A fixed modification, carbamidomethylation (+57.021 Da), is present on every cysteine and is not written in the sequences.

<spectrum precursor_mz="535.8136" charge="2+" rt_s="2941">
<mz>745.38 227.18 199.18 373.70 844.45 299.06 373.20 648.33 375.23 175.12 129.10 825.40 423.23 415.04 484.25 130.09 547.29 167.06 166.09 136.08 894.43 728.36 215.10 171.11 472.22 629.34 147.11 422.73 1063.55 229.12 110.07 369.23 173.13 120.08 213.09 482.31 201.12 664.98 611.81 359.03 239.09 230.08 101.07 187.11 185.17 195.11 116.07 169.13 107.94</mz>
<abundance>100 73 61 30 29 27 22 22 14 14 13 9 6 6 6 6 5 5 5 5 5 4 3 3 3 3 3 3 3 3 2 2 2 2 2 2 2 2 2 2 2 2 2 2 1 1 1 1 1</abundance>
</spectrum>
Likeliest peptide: IIVPTGDTVR
How sure: 99%
Formula: C47H83N13O15
Calculated monoisotopic mass: 1069.6132 Da
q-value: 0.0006
Precursor neutral mass: 1069.613 Da
Residues whose order the peaks leave open: G6-D7, T8-V9
Peak labels: 173.13 is internal TV-CO | 175.12 is y1 | 199.18 is a2 | 201.12 is internal TV | 227.18 is b2 | 373.20 is y7^2+ | 375.23 is y3 | 422.73 is y8^2+ | 547.29 is y5 | 648.33 is y6 | 728.36 is y7-NH3 | 745.38 is y7 | 844.45 is y8

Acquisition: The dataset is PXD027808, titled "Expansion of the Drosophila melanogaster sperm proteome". The analysed material came from Drosophila melanogaster. Sample conditions: strain: w1118; material: sperm from seminal vesicles; time: 7 days old; medium: cornmeal medium. The enzyme used for digestion was trypsin. Source instrument: Q Exactive.